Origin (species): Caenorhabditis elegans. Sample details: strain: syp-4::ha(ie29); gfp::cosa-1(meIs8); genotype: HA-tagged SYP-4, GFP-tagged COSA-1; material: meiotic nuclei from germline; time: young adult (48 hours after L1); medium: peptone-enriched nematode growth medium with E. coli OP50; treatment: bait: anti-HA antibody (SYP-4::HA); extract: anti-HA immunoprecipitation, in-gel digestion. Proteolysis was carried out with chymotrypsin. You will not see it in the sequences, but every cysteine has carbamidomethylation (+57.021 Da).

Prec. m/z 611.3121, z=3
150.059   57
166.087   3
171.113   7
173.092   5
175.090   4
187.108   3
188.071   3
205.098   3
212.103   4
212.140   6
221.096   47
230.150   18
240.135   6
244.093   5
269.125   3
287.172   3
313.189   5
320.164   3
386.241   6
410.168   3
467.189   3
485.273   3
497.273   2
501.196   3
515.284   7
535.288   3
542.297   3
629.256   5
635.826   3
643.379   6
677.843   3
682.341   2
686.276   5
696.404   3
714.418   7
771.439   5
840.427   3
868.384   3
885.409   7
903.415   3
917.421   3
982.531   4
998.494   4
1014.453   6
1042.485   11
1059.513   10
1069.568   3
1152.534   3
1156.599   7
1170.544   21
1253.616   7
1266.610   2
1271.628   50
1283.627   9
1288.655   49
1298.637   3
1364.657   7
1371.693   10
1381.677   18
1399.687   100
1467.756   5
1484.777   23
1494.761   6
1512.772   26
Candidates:
* TKGVEKAGPNSSDQIVAM (0.99)
Chemical formula: C76H130N22O28S | Calculated monoisotopic mass: 1830.9146 Da | Mass error: -0.1 ppm | Share of listed intensity explained: 69% | Protein: Mitochondrial import receptor subunit tomm-70 (tomm-70, Q02335) | Taxon: Caenorhabditis elegans | Termini: one end was not made by the enzyme | Residues the ladder does not order: T1-K2, P9-N10
Interpreted peaks:
150.059  y1
171.113  int(VA)
212.103  int(PN)
212.140  b2-H2O
221.096  y2
230.150  b2
244.093  int(DQ)
269.125  int(GPN)
287.172  b3
313.189  b6-H2O^2+
320.164  y3
386.241  b4
497.273  b5-H2O
501.196  int(PNSSD)
515.284  b5
535.288  b11^2+
629.256  int(PNSSDQ)
643.379  b6
696.404  b7-H2O
714.418  b7
771.439  b8
982.531  b10
1069.568  b11
1156.599  b12
1253.616  b13-H2O
1271.628  b13
1371.693  a14
1381.677  b14-H2O
1399.687  b14
1484.777  a15
1494.761  b15-H2O
1512.772  b15